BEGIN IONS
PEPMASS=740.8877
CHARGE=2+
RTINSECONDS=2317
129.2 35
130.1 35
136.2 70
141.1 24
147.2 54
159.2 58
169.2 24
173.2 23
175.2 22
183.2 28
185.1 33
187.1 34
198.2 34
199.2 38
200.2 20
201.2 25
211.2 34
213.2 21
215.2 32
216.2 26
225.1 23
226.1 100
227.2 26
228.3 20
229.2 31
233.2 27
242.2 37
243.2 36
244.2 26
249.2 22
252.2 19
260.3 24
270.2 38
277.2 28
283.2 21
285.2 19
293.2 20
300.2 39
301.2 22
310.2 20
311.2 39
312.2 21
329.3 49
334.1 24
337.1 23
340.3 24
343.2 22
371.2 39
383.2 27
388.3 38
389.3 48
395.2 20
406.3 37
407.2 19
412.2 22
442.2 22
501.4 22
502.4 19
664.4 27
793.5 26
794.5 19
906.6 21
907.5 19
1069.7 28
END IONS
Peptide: GEPQYIEYIQLK 99%
Modifications: none; Monoisotopic mass: 1479.7609 Da; Error: -0.1 ppm; Intensity explained: 28%; Bond coverage: 9 of 11; From protein: GTP cyclohydrolase 1 (LOC552075, A0A7M7RCS3); Position in protein: 113-124; Order not shown by the fragments: G1-E2, P3-Q4
Assigned peaks: 136.2 -> immonium Y, 159.2 -> a2+, 147.2 -> y1+, 388.3 -> y3+, 242.2 -> y2-H2O+, 129.2 -> y1-H2O+, 187.1 -> b2+, 1069.7 -> y8+, 664.4 -> y5+, 793.5 -> y6+, 169.2 -> b2-H2O+, 260.3 -> y2+, 412.2 -> b4+, 501.4 -> y4+, 906.6 -> y7+, 395.2 -> b4-NH3+

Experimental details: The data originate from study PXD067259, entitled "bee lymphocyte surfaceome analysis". Biological source: Apis mellifera. Sample conditions: material: hemocytes; extract: cell-surface tryptic shaving peptides. Enzyme used for proteolysis: trypsin. The fragmentation method was HCD, and the measurements were made on Orbitrap Exploris 240. Expect fragment mass errors of up to 0.5 m/z.